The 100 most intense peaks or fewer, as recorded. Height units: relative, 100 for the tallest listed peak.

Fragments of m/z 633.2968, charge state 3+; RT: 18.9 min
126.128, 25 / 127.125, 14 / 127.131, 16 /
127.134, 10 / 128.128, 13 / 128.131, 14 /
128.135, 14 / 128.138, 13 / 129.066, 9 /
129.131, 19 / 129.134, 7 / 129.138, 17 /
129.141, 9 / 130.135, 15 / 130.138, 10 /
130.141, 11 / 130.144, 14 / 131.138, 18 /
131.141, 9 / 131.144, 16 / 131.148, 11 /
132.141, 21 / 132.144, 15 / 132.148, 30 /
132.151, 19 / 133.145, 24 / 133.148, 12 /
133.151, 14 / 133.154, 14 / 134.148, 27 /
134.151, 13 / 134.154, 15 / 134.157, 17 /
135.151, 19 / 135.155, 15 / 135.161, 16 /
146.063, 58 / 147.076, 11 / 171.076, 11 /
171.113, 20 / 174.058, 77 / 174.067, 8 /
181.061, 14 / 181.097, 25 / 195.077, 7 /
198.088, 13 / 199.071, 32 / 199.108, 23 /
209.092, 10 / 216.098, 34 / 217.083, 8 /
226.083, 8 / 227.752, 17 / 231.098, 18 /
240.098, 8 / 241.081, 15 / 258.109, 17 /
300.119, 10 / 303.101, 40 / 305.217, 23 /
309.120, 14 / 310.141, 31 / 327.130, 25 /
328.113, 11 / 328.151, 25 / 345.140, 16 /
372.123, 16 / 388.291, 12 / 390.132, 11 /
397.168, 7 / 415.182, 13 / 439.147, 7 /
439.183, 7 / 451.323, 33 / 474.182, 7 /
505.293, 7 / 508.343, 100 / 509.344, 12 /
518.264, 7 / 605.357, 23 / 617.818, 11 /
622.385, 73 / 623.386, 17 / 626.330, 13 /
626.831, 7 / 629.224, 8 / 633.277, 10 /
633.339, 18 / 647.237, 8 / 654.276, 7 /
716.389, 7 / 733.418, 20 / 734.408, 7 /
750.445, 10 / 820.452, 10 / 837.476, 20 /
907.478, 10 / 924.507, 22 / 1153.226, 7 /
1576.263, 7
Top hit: [Acetyl]-MESQEPTESSQNGK[TMTpro]
Estimated confidence: 99%
Modified residues: acetylation on the N-terminus and a TMTpro tag on K14
Monoisotopic mass: 1896.8696 Da
Mass error: -0.5 ppm
Matched intensity: 85%
Backbone bonds with an ion: 10 of 13
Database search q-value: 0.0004
Protein: ADP-sugar pyrophosphatase (NUDT5, Q9UKK9)
Precursor neutral mass: 1896.869 Da
Order not shown by the fragments: Q4-E5, P6-E8
Fragment annotation:
508.34: y2
174.06: b1
622.39: y3
146.06: a1
303.10: b2
216.10: internal-SQ
451.32: y1
199.07: internal-ES-H2O
310.14: internal-EPT-H2O
132.15: reporter ion
134.15: reporter ion
327.13: internal-ESQ-H2O
328.15: internal-EPT
181.10: internal-PT-H2O
126.13: reporter ion
133.15: reporter ion
605.36: y3-NH3
199.11: internal-PT
305.22: cleaved tag
924.51: y6
132.14: reporter ion
733.42: y4-NH3
837.48: y5
171.11: internal-PT-CO
129.13: reporter ion
132.15: reporter ion
135.15: reporter ion
231.10: internal-TE
131.14: reporter ion
623.39: y3 iso1
129.14: reporter ion
258.11: internal-QE
134.16: reporter ion
372.12: b3-H2O
135.16: reporter ion
345.14: internal-ESQ
127.13: reporter ion
131.14: reporter ion
132.14: reporter ion
135.16: reporter ion
134.15: reporter ion
130.14: reporter ion
127.13: reporter ion
128.14: reporter ion
130.14: reporter ion
133.15: reporter ion
133.15: reporter ion
128.13: reporter ion
198.09: internal-SQ-H2O
626.33: y9²⁺
415.18: internal-PTES
128.14: reporter ion
128.13: reporter ion
134.15: reporter ion
509.34: y2 iso1
133.15: reporter ion
130.14: reporter ion
617.82: y9-NH3²⁺
131.15: reporter ion
390.13: b3
820.45: y5-NH3
750.45: y4
127.13: reporter ion
907.48: y6-NH3
130.14: reporter ion
131.14: reporter ion
129.14: reporter ion
647.24: b5
217.08: internal-ES
629.22: b5-H2O
240.10: internal-QE-H2O
474.18: internal-ESQE
129.13: reporter ion
626.83: y9²⁺ iso1

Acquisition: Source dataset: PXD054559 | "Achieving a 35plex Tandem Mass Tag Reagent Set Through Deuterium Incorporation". Taxon: Homo sapiens. Sample conditions: material: cells. Peptides were produced with trypsin as the protease. Method used for fragmentation: HCD.